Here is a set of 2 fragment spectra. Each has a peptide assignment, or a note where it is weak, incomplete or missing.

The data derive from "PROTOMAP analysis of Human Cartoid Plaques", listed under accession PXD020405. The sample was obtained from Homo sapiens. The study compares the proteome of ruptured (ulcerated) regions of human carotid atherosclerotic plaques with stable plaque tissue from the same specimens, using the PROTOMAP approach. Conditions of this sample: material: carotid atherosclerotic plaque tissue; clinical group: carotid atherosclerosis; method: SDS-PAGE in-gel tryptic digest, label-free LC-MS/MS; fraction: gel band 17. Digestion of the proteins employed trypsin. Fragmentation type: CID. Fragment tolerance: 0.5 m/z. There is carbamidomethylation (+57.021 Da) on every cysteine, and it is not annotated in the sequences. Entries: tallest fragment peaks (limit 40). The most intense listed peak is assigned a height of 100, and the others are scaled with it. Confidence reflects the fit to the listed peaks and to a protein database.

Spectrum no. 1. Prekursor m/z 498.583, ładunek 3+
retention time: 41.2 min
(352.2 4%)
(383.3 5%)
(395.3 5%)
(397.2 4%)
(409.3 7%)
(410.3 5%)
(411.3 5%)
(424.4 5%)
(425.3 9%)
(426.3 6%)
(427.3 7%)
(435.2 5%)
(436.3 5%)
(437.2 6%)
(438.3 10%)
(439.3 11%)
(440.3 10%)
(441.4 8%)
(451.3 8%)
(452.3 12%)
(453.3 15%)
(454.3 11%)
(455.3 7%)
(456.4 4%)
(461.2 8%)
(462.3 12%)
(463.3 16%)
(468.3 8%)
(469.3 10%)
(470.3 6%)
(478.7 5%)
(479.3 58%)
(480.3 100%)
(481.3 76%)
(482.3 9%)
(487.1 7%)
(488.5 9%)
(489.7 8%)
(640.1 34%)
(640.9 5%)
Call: GEFEAGISKNGQTR (moderate)
Annotated peaks: 461.2 = y4, 452.3 = y8²⁺, 463.3 = b4

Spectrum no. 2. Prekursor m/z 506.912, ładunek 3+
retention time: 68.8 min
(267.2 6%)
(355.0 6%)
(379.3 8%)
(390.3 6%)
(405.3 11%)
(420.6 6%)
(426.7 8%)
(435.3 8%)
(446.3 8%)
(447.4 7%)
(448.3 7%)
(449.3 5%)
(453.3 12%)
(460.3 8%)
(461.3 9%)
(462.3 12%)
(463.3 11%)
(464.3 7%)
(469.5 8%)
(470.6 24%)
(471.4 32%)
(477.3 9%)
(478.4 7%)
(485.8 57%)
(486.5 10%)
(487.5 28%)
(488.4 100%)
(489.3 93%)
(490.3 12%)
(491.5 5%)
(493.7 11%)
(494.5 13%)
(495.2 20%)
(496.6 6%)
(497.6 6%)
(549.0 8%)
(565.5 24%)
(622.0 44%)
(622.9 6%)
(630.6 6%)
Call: M(ox)QQNIQELEEQL (very low)
Annotated peaks: nothing assigned